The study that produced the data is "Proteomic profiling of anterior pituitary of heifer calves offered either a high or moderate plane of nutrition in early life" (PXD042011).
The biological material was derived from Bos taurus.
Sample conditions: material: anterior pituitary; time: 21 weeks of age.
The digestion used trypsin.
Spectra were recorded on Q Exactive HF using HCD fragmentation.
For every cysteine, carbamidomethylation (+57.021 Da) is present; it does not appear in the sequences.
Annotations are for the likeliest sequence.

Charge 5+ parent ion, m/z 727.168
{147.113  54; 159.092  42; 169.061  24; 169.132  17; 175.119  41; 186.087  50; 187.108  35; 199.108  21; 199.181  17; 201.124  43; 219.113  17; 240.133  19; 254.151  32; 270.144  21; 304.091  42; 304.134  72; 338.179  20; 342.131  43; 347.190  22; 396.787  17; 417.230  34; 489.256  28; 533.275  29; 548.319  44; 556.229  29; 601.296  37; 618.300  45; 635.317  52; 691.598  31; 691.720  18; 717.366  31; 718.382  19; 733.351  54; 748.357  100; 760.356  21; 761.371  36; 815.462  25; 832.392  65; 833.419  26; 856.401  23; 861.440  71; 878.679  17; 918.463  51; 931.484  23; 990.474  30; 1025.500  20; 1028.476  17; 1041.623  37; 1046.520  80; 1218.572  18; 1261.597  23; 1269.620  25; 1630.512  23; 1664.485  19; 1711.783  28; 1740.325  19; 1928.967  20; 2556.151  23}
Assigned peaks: 147.113 is y1 | 338.179 is int LSH | 548.319 is int PLSHL | 601.296 is b5 | 635.317 is y10 2+ | 748.357 is b6 | 856.401 is y14 2+ | 861.440 is b7 | 918.463 is b8 | 1025.500 is b27 3+ | 1046.520 is b9 | 1269.620 is y10 | 1711.783 is y14
Suggested sequence: LTRDDFLGQVDIPLSHLPTEDPTMERPYTFK, 0.90
Molecular formula: C163H251N41O51S
Calculated monoisotopic mass: 3630.8028 Da
Matched intensity: 31%
Bond coverage: 9 of 30
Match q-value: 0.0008
Taxon: Bos taurus
Neutral mass: 3630.804 Da
Residues whose order the peaks leave open: L1-D5, V10-L17, P18-D21, P22-P27, Y28-F30